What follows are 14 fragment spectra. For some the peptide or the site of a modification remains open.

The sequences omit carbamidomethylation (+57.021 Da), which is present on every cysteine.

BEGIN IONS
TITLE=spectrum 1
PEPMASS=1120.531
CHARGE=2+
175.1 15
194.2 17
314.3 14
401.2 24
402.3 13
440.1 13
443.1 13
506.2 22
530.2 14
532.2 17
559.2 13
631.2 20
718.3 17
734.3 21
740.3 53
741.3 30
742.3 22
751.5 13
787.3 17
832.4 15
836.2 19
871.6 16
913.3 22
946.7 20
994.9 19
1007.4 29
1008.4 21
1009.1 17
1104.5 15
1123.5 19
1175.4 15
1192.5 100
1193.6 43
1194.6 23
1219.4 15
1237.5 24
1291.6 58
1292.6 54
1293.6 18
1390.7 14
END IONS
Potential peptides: {"VSDADTFNVVANGSEVEMTVR": 0.90}
Peak identities: 1192.5 [y_11], 1291.6 [y_12], 1292.6 [y_12 isotope], 1193.6 [y_11 isotope], 1007.4 [y_9], 506.2 [y_4], 734.3 [y_6], 1008.4 [y_9 isotope], 718.3 [b_7-H2O], 175.1 [y_1], 1104.5 [y_10-NH3], 1175.4 [y_11-NH3], 832.4 [b_8-H2O], 1390.7 [y_13]

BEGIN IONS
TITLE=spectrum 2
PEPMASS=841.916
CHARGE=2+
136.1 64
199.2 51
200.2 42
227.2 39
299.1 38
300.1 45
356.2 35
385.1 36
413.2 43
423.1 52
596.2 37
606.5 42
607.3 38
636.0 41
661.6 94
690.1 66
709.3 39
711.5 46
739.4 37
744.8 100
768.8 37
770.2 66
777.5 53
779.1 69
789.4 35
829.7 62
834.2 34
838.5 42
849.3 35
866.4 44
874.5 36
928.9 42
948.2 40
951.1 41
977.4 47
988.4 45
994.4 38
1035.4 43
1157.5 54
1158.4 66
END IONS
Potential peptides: {"ILGEIYQAEENFEK": 0.90}
Peak identities: 136.1 [imm(Y)], 1157.5 [y_9], 423.1 [y_3], 199.2 [a_2], 866.4 [y_7], 413.2 [b_4], 636.0 [y_10++], 227.2 [b_2], 994.4 [y_8]

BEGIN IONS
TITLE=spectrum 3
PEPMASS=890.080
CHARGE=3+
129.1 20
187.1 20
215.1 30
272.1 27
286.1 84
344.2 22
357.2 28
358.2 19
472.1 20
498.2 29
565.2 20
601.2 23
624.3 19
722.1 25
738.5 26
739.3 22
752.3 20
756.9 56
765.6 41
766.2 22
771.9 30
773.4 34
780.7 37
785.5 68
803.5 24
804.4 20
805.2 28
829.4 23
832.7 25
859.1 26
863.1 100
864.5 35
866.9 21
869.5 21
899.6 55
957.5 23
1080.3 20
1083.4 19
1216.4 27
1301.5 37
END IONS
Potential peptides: {"VDAVASMVYHNYM[Oxidation]RPDGEWVANK": 0.50, "VDAVASM[Oxidation]VYHNYMRPDGEWVANK": 0.10}
Positional isomers that this scan does not fully resolve.
Peak identities for the leading candidate: 286.1 [b_3], 773.4 [b_8], 215.1 [b_2], 357.2 [a_4], 738.5 [y_18+++], 803.5 [y_7], 866.9 [y_14++ or b_15-H2O++], 187.1 [a_2], 129.1 [y_1-H2O]

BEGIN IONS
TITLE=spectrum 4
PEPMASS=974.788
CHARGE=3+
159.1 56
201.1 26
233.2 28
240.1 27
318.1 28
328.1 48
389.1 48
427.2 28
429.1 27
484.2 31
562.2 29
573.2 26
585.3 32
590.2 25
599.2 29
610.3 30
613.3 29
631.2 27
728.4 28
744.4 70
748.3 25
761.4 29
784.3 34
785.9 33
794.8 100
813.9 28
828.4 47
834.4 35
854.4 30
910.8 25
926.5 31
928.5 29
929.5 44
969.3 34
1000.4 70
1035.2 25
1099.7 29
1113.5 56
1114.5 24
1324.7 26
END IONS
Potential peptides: {"AMWMMLQQEAPDDYVIATNETHSIK": 0.90}
Peak identities: 1000.4 [y_9], 159.1 [imm(W)], 1113.5 [y_10], 389.1 [b_3], 828.4 [y_7], 929.5 [y_8], 585.3 [y_5], 484.2 [y_4], 1114.5 [y_10 isotope]

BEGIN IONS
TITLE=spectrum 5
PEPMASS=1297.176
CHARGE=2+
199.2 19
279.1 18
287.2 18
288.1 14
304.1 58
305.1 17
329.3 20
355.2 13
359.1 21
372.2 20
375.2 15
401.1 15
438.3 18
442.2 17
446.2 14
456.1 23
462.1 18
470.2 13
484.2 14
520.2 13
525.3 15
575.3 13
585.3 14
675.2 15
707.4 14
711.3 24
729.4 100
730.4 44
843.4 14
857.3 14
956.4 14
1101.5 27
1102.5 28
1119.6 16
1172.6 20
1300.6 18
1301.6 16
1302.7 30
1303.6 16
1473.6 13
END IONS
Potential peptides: {"GVMMLPM[Oxidation]TAGSVVLAYNLPGISDLK": 0.50, "GVM[Oxidation]MLPMTAGSVVLAYNLPGISDLK": 0.30, "GVMM[Oxidation]LPMTAGSVVLAYNLPGISDLK": 0.10}
Positional isomers that this scan does not fully resolve.
Peak identities for the leading candidate: 729.4 [y_7], 730.4 [y_7 isotope], 1102.5 [y_10-NH3], 1101.5 [y_10-H2O], 711.3 [y_7-H2O], 1172.6 [y_11-H2O], 462.1 [y_4], 1119.6 [y_10], 375.2 [y_3], 401.1 [b_4-H2O], 956.4 [y_9], 575.3 [y_5]

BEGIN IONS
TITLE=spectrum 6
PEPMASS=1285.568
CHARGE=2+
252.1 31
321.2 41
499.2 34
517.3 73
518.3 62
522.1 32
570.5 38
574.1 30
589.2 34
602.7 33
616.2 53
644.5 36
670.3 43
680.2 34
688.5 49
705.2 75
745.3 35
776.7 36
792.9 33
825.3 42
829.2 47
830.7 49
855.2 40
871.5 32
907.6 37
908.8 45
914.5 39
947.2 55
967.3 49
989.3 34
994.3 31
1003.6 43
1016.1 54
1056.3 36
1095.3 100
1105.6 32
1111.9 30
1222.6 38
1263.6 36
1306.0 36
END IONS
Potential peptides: {"M[Oxidation]SPATFINAM[Oxidation]TGPDCTYYPVSSK": 0.60}
Peak identities: 517.3 [y_5], 321.2 [y_3], 680.2 [y_6]

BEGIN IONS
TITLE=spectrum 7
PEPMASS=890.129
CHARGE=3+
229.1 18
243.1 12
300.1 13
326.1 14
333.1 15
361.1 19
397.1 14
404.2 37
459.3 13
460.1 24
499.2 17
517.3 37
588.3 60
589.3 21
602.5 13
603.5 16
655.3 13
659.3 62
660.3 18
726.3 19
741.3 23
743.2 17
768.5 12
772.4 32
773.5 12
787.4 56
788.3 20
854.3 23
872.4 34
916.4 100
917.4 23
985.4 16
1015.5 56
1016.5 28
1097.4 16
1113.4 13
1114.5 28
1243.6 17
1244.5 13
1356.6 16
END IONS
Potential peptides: {"AMPLDNSVDLEEIADLAVGLVGADLK": 0.60}
Peak identities: 772.4 [y_8], 602.5 [y_6], 300.1 [b_3], 243.1 [y_2-NH3], 773.5 [y_8 isotope]

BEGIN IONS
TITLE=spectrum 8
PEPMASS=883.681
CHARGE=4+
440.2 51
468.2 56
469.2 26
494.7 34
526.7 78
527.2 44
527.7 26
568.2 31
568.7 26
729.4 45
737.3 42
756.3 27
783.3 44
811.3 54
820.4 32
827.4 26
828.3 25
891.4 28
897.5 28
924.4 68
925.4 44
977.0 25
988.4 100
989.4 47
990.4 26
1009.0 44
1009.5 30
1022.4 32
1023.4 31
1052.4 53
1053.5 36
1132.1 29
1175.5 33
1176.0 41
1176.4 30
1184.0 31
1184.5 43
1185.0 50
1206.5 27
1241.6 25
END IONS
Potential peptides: {"GCLHPDMPNLAFVGFVRPTIGSIPAM[Oxidation]AEM[Oxidation]QSR": 0.90}
Peak identities: 526.7 [y_9++], 468.2 [b_4], 811.3 [b_7], 1052.4 [y_9], 1184.5 [b_22++], 737.3 [y_6], 1053.5 [y_9 isotope], 1022.4 [b_9], 568.2 [b_10++], 1132.1 [b_21-NH3++ or b_21-H2O++], 891.4 [b_8-NH3], 1206.5 [b_11], 827.4 [b_23+++]

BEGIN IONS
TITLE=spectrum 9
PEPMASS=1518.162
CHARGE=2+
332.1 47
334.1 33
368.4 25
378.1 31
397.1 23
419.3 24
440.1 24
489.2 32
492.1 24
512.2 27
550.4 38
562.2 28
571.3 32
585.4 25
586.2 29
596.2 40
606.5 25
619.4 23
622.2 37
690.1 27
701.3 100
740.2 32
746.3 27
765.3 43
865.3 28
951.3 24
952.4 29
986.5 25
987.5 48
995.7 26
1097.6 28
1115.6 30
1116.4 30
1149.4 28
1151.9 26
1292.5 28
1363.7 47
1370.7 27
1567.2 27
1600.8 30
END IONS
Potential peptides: {"GFAFVEMESEDEETAAIEGLDGSELM[Oxidation]GR": 0.60}
Peak identities: 1363.7 [y_13], 765.3 [y_7], 1292.5 [y_12], 492.1 [y_4]

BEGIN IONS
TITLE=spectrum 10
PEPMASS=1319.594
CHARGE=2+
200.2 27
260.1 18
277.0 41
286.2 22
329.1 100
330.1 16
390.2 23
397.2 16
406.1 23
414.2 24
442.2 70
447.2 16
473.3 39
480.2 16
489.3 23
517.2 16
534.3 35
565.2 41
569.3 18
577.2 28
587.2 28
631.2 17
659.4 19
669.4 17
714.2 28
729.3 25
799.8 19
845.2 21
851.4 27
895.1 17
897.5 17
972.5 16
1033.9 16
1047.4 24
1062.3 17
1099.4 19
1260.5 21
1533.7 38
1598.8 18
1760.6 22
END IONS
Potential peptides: {"AQEIYIVCSGEMM[Oxidation]AM[Oxidation]YAANNIAR": 0.35, "AQEIYIVCSGEM[Oxidation]MAM[Oxidation]YAANNIAR": 0.30, "AQEIYIVCSGEM[Oxidation]M[Oxidation]AMYAANNIAR": 0.25}
Positional isomers that this scan does not fully resolve.
Peak identities for the leading candidate: 329.1 [b_3], 442.2 [b_4], 473.3 [y_4], 587.2 [y_5 or b_5-H2O], 200.2 [b_2], 729.3 [y_7], 1047.4 [b_9-NH3], 414.2 [a_4], 1099.4 [y_19++], 569.3 [y_5-H2O]

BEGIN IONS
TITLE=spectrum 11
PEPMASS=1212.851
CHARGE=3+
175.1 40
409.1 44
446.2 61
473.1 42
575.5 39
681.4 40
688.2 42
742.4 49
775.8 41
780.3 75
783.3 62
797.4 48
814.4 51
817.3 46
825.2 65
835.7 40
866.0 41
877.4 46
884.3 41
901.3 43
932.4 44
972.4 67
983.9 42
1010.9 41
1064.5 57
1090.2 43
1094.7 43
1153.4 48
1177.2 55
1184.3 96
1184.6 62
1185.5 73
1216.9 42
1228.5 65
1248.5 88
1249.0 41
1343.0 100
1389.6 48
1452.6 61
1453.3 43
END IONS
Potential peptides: {"EAGDDEAHPMDEDFIQALSLGM[Oxidation]PNCGGM[Oxidation]GIGVDR": 0.85}
Peak identities: 1248.5 [y_12], 780.3 [b_14++], 825.2 [b_8], 783.3 [y_15++], 446.2 [y_4], 1452.6 [y_14], 877.4 [y_9], 901.3 [b_16++], 983.9 [y_27+++ or b_18-H2O++], 688.2 [b_7], 175.1 [y_1]

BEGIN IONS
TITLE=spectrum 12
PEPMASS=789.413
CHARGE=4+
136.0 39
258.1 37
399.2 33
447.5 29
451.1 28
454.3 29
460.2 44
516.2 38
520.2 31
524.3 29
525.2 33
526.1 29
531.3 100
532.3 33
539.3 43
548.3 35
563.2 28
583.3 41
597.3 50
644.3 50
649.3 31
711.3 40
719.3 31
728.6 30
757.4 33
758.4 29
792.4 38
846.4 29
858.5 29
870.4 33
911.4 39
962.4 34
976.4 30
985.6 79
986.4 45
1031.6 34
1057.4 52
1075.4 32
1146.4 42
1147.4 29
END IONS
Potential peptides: {"GLLGGVGDEGGYAPNLGSNQEALDILIAAIEK": 0.90}
Peak identities: 531.3 [y_5], 985.6 [y_9], 1057.4 [b_12-H2O], 644.3 [y_6], 986.4 [y_9 isotope], 460.2 [y_4], 1146.4 [b_13], 136.0 [imm(Y)], 870.4 [y_8], 757.4 [y_7], 532.3 [y_5 isotope], 1075.4 [b_12], 1147.4 [b_13 isotope]

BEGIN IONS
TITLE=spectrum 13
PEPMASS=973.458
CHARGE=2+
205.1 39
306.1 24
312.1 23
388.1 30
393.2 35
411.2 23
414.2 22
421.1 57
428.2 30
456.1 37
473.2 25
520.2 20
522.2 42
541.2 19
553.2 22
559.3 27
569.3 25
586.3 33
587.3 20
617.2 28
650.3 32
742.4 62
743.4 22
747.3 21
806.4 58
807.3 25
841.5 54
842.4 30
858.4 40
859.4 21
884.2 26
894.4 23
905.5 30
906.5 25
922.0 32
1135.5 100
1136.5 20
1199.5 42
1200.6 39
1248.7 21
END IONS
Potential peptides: {"M[Oxidation]GTDVNIYMVGVQEM[Oxidation]VK": 0.99}
Peak identities: 806.4 [y_7], 421.1 [b_4], 522.2 [y_4], 1199.5 [y_10], 205.1 [b_2], 1200.6 [y_10 isotope], 393.2 [y_3], 650.3 [y_5], 905.5 [y_8], 617.2 [b_6-NH3], 807.3 [y_7 isotope], 306.1 [b_3], 747.3 [b_7], 520.2 [b_5]

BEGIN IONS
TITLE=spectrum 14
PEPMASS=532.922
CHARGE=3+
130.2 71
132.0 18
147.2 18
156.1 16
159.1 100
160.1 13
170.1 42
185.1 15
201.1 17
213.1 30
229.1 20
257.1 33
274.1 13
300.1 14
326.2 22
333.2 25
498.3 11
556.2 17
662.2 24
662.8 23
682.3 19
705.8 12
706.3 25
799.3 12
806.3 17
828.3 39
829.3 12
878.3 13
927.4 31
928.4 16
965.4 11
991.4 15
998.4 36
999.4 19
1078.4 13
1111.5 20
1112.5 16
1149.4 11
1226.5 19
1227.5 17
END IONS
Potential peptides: no peptide assigned

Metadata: Species sampled: Trichodesmium erythraeum IMS101. Sample details: strain: IMS101. Protease for the digest: trypsin. Note that the instrument was Orbitrap Fusion. MS2 resolution: low (0.5 m/z tolerance).